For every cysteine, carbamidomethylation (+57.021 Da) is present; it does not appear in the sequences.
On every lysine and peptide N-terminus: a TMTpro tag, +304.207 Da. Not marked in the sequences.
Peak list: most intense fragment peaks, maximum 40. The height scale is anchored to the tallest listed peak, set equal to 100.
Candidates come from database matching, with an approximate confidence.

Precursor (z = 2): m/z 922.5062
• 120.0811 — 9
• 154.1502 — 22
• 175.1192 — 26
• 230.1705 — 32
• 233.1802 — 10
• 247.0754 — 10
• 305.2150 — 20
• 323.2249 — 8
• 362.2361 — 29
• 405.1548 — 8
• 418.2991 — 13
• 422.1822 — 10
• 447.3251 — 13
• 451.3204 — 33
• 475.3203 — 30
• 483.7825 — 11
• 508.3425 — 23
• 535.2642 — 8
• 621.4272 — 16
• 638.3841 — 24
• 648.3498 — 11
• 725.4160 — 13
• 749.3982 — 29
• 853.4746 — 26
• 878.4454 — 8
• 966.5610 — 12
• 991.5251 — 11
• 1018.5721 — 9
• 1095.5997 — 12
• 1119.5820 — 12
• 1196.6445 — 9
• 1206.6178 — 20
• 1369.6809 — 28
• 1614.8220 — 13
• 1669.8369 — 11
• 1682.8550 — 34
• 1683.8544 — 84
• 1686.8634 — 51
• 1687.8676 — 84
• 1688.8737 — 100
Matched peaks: 175.12 is y1; 422.18 is y3; 535.26 is y4; 648.35 is y5; 749.40 is y6; 878.45 is y7; 991.53 is y8; 1119.58 is y9; 1206.62 is y10; 1369.68 is y11; 362.24 is b1; 475.32 is b2; 638.38 is b3; 725.42 is b4; 853.47 is b5; 966.56 is b6; 1095.60 is b7; 1196.64 is b8; 405.15 is y3-NH3; 447.33 is a2; 305.22 is cleaved tag
Potential peptides:
1. GIYSQLETLICSR - very likely, 90%
PTMs: only the fixed ones
Monoisotopic mass: 1842.9834 Da
Mass error: +7.8 ppm
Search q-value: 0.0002
From protein: Serine/threonine-protein kinase 11-interacting protein (STK11IP, Q8N1F8)
Location: 128-140
Species: Homo sapiens
Observed mass: 1842.998 Da
Residues whose order the peaks leave open: C11-S12

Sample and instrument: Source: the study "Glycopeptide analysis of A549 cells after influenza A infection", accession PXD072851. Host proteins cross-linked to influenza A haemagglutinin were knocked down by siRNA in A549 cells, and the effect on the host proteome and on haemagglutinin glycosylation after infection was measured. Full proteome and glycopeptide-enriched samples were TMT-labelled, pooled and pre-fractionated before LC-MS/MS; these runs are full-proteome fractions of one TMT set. Cells lysed in strong lysis buffer, trypsin digestion, TMT labelling, glycopeptide enrichment with phenylboronic acid beads (glyco proteome), off-line pre-fractionation, nano-LC-MS/MS on Orbitrap (Q Exactive Plus / Exploris 480). The sample: organism: Homo sapiens; influenza A virus; strain: A549; material: cells; fraction: F13. Enzyme used for proteolysis: trypsin. Precursor fragmentation: HCD.